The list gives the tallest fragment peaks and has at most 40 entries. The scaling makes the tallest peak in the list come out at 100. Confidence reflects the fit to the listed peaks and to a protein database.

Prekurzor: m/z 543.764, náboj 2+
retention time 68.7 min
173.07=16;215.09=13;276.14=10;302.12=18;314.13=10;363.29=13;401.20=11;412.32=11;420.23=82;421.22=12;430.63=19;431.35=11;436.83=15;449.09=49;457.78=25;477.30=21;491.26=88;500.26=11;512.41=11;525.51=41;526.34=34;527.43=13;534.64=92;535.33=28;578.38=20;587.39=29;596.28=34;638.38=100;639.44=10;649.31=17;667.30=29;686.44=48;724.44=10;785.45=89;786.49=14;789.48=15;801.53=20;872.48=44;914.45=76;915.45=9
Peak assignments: 276.14 (y(2)), 363.29 (y(3)), 420.23 (y(4)), 491.26 (y(5)), 638.38 (y(6)), 785.45 (y(7)), 914.45 (y(8)), 457.78 (y(8)²⁺), 173.07 (b(2)), 302.12 (b(3)), 449.09 (b(4)), 596.28 (b(5)), 667.30 (b(6)), 724.44 (b(7)), 649.31 (b(6)-H2O), 534.64 (p-H2O²⁺), 639.44 (y(6) 13C), 786.49 (y(7) 13C), 915.45 (y(8) 13C)
Putative peptide: TAEFFAGSTR
P(correct): 99%
Calculated monoisotopic mass: 1085.5142 Da | Matched intensity: 64% | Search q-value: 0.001

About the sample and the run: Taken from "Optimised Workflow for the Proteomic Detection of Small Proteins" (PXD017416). Conditions of this sample: organism: Bacillus subtilis; strain: 168 trp+; material: cells; extract: Arg-C digest; method: LTQ Orbitrap Elite, CID. The experiment used CID for fragmentation. Fragment m/z values are accurate only to about 0.5.